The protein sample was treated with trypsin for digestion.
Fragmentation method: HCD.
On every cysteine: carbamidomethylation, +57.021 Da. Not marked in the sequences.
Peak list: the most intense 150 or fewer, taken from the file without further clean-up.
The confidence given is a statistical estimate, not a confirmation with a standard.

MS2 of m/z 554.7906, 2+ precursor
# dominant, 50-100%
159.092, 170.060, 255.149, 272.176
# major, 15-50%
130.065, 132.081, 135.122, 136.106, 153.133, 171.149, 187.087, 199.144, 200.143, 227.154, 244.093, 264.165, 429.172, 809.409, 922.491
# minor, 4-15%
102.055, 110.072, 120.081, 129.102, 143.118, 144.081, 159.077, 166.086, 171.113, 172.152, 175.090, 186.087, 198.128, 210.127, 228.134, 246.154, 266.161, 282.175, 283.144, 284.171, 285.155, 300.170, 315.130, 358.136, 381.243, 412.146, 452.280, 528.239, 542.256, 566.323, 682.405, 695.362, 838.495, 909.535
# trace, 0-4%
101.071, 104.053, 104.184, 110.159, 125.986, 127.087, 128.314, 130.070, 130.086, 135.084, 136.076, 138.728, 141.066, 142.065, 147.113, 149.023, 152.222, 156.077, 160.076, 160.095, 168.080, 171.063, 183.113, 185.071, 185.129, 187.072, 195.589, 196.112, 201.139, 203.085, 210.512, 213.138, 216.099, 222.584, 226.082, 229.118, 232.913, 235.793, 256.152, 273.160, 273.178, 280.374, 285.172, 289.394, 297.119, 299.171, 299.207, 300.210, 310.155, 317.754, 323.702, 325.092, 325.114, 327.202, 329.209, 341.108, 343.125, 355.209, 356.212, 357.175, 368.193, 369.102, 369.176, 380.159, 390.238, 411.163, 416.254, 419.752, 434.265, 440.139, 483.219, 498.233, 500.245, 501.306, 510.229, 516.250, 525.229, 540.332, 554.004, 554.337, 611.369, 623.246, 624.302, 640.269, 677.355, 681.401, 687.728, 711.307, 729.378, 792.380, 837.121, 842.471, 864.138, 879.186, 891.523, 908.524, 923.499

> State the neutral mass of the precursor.
Neutral mass: 1107.567 Da; formula: (m/z − 1.00728) × 2.

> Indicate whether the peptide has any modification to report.
Yes. What should be reported: a heavy SILAC label on K9.

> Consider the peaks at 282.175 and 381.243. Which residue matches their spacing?
It works out to 99.068, which fits valine (V) (residue mass 99.068).

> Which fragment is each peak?
y1 153.133 | y2 282.175 | y3 381.243 | y4 452.280 | y5 566.323 | y6 695.362 | y7 809.409 | y8 922.491 | b2 300.170 | y1-18 135.122 | y1-17 136.106 | y2-18 264.165 | y4-18 434.265 | y6-18 677.355 | y7-17 792.380 | b5-17 640.269 | b6-17 711.307 | a2 272.176 | int. NAV 285.155 | int. ENA-18 297.119 | int. ENA 315.130 | int. LNE 357.175 | int. NEN 358.136 | int. NENA 429.172 | E immonium 102.055 | W immonium 159.092 | W immonium+i 160.095 | a2+i 273.178 | y8+i 923.499

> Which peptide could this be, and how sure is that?
WLNENAVEK(+6), near certain, 99%

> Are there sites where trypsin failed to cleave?
Count: 0.